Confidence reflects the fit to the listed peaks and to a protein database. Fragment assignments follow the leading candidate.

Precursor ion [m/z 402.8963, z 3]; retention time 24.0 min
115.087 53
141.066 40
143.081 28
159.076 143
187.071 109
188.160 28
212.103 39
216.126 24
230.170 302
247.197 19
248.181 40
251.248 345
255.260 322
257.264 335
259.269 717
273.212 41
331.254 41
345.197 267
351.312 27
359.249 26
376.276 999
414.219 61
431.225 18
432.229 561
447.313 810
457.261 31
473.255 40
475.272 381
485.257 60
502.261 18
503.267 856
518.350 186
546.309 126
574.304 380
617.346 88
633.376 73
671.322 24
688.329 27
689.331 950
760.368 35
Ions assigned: 115.087 int(AA-CO); 141.066 int(SA-H2O); 143.081 int(AA); 159.076 int(SA); 187.071 int(AD); 230.170 tag ion; 345.197 b1; 359.249 y1-NH3; 376.276 y1; 414.219 b2-H2O; 432.229 b2; 447.313 y2; 475.272 a3; 485.257 b3-H2O; 503.267 b3; 518.350 y3; 546.309 a4; 574.304 b4; 633.376 y4; 671.322 b5-H2O; 689.331 b5; 760.368 b6
Sequences that fit:
* [TMT6plex]-DSAADAAK[TMT6plex]: 0.99
Monoisotopic mass: 1205.6658 Da
Precursor mass error: +1.1 ppm
Intensity explained: 75%
Bonds covered: 7 of 7
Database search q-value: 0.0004
Taxon: Pisum sativum
Neutral mass: 1205.667 Da

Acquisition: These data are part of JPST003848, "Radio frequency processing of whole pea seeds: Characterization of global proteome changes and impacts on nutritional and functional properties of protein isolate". The origin of the sample is Lathyrus oleraceus subsp. oleraceus. Experimental condition: material: seed protein isolate. Proteins were proteolysed with trypsin. MS used: Q Exactive.